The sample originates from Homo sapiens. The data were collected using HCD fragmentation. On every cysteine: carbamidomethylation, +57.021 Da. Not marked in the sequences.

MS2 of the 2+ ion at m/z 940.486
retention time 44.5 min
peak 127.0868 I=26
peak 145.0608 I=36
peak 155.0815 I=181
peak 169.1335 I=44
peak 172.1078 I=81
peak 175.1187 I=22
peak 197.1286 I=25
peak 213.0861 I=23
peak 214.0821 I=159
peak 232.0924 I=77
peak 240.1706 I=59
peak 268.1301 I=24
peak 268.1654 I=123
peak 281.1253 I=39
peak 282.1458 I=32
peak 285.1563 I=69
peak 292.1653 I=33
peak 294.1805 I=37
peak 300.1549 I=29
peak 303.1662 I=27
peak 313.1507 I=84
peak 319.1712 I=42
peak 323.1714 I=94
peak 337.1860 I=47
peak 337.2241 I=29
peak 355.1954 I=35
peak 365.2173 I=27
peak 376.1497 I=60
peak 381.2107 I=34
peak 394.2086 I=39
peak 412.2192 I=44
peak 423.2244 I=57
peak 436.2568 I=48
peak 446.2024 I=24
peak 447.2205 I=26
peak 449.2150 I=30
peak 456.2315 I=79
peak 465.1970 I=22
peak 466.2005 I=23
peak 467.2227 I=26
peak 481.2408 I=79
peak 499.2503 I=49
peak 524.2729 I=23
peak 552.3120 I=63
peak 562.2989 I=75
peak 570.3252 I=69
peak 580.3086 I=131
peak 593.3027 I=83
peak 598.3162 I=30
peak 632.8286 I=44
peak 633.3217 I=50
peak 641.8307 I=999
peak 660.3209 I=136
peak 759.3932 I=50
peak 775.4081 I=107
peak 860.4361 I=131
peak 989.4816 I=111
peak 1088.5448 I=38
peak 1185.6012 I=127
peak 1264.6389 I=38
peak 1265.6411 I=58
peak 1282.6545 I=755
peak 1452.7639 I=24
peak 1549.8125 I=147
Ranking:
* SGSVPGLPPVETVGFHGSR	confident
Modified residues: none
Formula: C83H130N24O26
Matched intensity: 77%
Protein match: U5 small nuclear ribonucleoprotein TSSC4 (TSSC4, Q9Y5U2)
Organism: Homo sapiens
Measured neutral mass: 1878.957 Da
Identified fragments: 127.0868: int PG-CO; 145.0608: b(2); 155.0815: int PG; 169.1335: int VP-CO; 175.1187: y(1); 197.1286: int VP; 214.0821: b(3)-H2O; 232.0924: b(3); 268.1654: int PGL; 294.1805: int PPV; 313.1507: b(4)-H2O; 319.1712: y(3); 365.2173: int PGLP; 423.2244: int PPVE; 456.2315: y(4); 467.2227: b(6)-H2O; 524.2729: int PPVET; 570.3252: a(7); 580.3086: b(7)-H2O; 593.3027: y(11) 2+; 598.3162: b(7); 632.8286: y(12)-H2O 2+; 633.3217: y(12)-NH3 2+; 641.8307: y(12) 2+; 660.3209: y(6); 759.3932: y(7); 775.4081: y(15) 2+; 860.4361: y(8); 989.4816: y(9); 1088.5448: y(10); 1185.6012: y(11); 1264.6389: y(12)-H2O; 1265.6411: y(12)-H2O isotope; 1282.6545: y(12); 1452.7639: y(14); 1549.8125: y(15)